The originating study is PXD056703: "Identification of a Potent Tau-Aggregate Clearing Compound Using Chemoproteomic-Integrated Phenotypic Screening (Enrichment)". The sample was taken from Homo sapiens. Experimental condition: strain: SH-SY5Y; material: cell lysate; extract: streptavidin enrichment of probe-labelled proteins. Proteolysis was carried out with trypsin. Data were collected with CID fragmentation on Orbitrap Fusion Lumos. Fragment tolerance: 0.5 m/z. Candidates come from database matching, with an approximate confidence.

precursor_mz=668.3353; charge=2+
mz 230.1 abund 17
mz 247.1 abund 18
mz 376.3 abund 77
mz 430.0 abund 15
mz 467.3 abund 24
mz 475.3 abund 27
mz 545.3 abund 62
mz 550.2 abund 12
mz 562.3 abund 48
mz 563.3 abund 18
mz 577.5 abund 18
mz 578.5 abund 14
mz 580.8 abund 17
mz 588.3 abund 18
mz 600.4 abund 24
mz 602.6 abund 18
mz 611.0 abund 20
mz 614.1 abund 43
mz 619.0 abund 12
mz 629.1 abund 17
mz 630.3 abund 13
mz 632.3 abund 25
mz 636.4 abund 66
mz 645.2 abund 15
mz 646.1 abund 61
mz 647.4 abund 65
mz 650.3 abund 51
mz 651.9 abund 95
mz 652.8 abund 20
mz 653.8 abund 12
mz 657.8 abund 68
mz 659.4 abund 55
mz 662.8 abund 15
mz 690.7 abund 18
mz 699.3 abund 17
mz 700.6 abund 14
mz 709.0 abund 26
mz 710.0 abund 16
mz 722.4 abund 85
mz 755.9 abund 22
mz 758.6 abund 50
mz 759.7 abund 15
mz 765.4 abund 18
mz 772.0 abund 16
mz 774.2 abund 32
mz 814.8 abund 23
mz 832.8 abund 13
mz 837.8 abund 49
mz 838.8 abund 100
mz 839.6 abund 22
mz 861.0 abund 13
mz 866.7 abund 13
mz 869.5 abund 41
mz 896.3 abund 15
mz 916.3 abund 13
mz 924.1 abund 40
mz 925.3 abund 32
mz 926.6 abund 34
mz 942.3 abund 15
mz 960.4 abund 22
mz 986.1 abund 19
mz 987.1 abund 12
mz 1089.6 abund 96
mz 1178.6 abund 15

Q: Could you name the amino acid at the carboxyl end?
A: Lysine [K].

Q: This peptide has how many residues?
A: 9 residues long.

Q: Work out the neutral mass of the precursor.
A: It is 1334.656 Da, since (m/z − 1.00728) × 2 gives that value.

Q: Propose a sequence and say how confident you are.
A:
* VM(ox)YGFC(cam)SVK(tmt), 0.99

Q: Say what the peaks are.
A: b2 247.1, y1 376.3, b4 467.3, y2 475.3, y7^2+ or y3-NH3 545.3, y3 562.3, y3 13C 563.3, y8^2+ 619.0, p-H2O^2+ 659.4, y4 722.4, b6 774.2, y5 869.5, y6 926.6, b8 960.4, y7 1089.6